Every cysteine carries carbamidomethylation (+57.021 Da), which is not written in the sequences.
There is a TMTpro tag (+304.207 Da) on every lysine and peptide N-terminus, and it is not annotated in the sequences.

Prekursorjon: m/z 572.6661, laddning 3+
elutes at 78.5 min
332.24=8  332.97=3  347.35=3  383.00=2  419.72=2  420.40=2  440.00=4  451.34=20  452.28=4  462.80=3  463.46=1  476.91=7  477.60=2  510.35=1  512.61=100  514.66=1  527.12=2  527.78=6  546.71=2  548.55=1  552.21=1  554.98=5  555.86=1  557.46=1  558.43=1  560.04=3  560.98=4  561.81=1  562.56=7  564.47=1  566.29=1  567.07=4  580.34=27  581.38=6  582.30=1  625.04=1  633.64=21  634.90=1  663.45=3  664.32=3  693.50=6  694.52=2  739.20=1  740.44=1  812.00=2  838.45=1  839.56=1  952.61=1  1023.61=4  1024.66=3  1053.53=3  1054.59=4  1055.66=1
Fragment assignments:
y3 2+	347.35
y5 2+	440.00
y1	451.34
y1 13C	452.28
b6 2+	476.91
b7 2+	512.61
y2	580.34
y2 13C	581.38
b9 2+	633.64
y3	693.50
y3 13C	694.52
b7	1023.61
Proposed peptides:
1. T[Formyl]AAYVNAIEK: 70%

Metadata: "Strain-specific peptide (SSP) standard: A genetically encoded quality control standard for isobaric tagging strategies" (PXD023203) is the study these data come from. Sample: Mus musculus. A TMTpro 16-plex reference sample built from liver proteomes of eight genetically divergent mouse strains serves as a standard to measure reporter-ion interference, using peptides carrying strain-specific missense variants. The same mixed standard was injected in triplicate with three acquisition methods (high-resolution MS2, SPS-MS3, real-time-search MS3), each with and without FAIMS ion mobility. Conditions of this sample: material: liver; mixed channels: liver from 8 mouse strains (129S1/SvImJ, A/J, C57BL/6J, CAST/EiJ, NOD/ShiLtJ, NZO/HlLtJ, PWK/PhJ, WSB/EiJ). The peptides result from digestion with trypsin. Run on Orbitrap Eclipse, fragmented with CID. Fragment tolerance: 0.5 m/z.